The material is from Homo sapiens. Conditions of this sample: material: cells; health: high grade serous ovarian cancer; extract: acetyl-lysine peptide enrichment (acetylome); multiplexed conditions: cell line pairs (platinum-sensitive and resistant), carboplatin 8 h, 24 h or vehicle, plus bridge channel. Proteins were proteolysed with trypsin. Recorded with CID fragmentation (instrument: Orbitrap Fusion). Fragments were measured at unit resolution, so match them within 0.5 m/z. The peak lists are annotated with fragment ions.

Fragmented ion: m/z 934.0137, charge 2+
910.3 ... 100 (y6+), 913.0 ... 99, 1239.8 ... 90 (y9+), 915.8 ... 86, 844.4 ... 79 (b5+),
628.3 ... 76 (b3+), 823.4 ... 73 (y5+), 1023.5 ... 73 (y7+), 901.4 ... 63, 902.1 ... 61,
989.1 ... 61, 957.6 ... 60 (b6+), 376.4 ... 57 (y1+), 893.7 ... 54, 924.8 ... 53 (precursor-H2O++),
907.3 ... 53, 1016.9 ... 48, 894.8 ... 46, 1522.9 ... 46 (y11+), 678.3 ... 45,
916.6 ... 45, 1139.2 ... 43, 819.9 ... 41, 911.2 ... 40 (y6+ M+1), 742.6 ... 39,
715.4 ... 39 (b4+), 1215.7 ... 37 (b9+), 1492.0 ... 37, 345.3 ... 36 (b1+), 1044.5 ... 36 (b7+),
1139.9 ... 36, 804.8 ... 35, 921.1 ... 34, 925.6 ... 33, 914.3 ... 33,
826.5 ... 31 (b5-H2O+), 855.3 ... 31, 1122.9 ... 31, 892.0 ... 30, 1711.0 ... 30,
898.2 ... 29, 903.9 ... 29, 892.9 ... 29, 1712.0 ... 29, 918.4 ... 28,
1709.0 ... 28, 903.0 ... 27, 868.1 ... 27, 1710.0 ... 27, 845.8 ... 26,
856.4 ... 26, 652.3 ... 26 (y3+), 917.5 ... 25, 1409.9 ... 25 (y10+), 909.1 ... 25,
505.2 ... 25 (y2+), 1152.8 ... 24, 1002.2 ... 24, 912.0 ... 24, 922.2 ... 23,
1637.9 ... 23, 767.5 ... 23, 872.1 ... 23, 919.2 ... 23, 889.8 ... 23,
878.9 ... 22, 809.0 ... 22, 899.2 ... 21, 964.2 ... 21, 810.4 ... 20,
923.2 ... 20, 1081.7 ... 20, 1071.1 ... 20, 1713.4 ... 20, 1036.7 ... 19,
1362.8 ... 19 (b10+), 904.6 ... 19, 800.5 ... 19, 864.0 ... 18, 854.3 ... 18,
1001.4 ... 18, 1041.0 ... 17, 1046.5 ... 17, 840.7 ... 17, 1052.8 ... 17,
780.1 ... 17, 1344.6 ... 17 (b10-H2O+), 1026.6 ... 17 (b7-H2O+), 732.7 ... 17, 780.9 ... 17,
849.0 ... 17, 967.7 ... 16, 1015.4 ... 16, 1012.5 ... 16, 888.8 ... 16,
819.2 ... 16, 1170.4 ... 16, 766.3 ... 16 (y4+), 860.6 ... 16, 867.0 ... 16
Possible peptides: {"(tmt)-DLK(ac)SELSGNFEK(tmt)": "99%"}
Mods: a TMT 6/10/11-plex tag on the N-terminus, acetylation on K3 and a TMT 6/10/11-plex tag on K12
Molecular formula: C77[13C]8H137N17[15N]2O27
Monoisotopic mass: 1866.0140 Da
Cleavages seen: 11 of 11
Neutral mass: 1866.013 Da
Order not shown by the fragments: none